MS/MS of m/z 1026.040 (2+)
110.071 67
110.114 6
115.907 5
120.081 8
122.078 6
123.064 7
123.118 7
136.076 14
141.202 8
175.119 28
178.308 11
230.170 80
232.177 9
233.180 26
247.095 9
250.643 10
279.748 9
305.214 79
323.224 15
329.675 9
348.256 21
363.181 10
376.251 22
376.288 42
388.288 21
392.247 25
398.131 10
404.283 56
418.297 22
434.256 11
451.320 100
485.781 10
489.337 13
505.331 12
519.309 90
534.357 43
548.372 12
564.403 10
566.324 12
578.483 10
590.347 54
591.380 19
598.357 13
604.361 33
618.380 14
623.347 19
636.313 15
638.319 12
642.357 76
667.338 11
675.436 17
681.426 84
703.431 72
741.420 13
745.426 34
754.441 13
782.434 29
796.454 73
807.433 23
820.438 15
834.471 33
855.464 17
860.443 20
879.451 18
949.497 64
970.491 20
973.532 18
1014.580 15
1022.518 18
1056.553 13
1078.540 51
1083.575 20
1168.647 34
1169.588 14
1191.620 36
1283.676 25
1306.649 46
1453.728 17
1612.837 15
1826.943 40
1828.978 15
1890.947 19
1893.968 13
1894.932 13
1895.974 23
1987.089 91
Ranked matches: {"[TMTpro]-VDALMDEIN[Deamidated]FM[Oxidation]K[TMTpro]": "99%"}
Modifications: a TMTpro tag on the N-terminus, deamidation on N9, oxidation on M11 and a TMTpro tag on K12
Molecular formula: C78[13C]14H149N15[15N]4O28S2
Monoisotopic mass: 2050.0612 Da
Explained intensity: 45%
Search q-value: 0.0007
Precursor neutral mass: 2050.065 Da
Fragment assignments: 120.081 (immonium F) | 305.214 (tag ion) | 376.288 (a1) | 404.283 (b1) | 451.320 (y1) | 519.309 (b2) | 534.357 (y2-CH4SO) | 590.347 (b3) | 598.357 (y2) | 675.436 (a4) | 681.426 (y3-CH4SO) | 703.431 (b4) | 745.426 (y3) | 796.454 (y4-CH4SO) | 834.471 (b5) | 860.443 (y4) | 949.497 (b6) | 973.532 (y5) | 1078.540 (b7) | 1191.620 (b8) | 1306.649 (b9) | 1453.728 (b10)

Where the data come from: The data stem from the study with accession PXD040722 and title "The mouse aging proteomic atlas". Sample: Mus musculus. Sample conditions: strain: C57BL/6J; genotype: wild type; mixed in run: ages 6, 15, 24 and 30 months. The protease here was trypsin. Instrument = Orbitrap Fusion Lumos.